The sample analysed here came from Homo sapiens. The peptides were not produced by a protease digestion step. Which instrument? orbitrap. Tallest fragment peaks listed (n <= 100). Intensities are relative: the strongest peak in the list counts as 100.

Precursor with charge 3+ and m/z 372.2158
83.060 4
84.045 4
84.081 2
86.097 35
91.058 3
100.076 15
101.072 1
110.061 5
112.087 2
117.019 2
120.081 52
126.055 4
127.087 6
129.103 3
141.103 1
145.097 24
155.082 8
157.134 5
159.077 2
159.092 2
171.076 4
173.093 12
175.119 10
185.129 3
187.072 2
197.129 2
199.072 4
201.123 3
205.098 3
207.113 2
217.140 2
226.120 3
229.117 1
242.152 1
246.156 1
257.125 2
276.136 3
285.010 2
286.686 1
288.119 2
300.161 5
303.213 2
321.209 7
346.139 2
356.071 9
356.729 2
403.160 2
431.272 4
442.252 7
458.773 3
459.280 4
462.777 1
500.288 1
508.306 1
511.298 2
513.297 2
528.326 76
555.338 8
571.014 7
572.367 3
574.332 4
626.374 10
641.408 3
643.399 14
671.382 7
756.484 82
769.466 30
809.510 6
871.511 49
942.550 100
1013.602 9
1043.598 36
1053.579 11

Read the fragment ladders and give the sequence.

Converting the precursor at m/z 372.2158 (3+) to neutral mass gives 1113.626 Da.

Start at 19.018 (water plus a proton) and follow the y series from the C-terminus:
y1 175.119: +156.101 = R
y2 246.156: +71.037 = A
y4 459.280: +213.124 = a gap (could be G + R, or N + V, in either order)
y5 572.367: +113.087 = L/I
y6 643.399: +71.032 = A
y7 756.484: +113.085 = L/I
y8 871.511: +115.027 = D
y9 942.550: +71.039 = A
y10 1043.598: +101.048 = T
Going from the last y ion to the whole peptide (MH+): 71.03 = A

That gives ATADLAL[gap 213.124]AR; these steps do not settle the rest. L = Leu or Ile.

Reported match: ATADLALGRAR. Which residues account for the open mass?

213.124 = GR (calculated 213.123)
Total: 1113.625 Da calculated, 1113.626 Da from the precursor.

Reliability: 99%
Fragment matches: 86.097 is immonium L/I, 112.087 is immonium R-17, 145.097 is a_2, 155.082 is b_2-18, 157.134 is int(LA-28), 159.077 is int(AD-28), 173.093 is b_2, 175.119 is y_1, 185.129 is int(LA), 187.072 is int(AD), 201.123 is int(DL-28), 226.120 is b_3-18, 229.117 is int(DL), 242.152 is int(ALG), 246.156 is y_2, 286.686 is y_5^2+, 288.119 is int(TAD), 442.252 is y_4-17, 459.280 is y_4, 462.777 is y_9-18^2+, 513.297 is y_10-18^2+, 555.338 is y_5-17, 572.367 is y_5, 626.374 is y_6-17, 643.399 is y_6, 756.484 is y_7, 871.511 is y_8, 942.550 is y_9, 1043.598 is y_10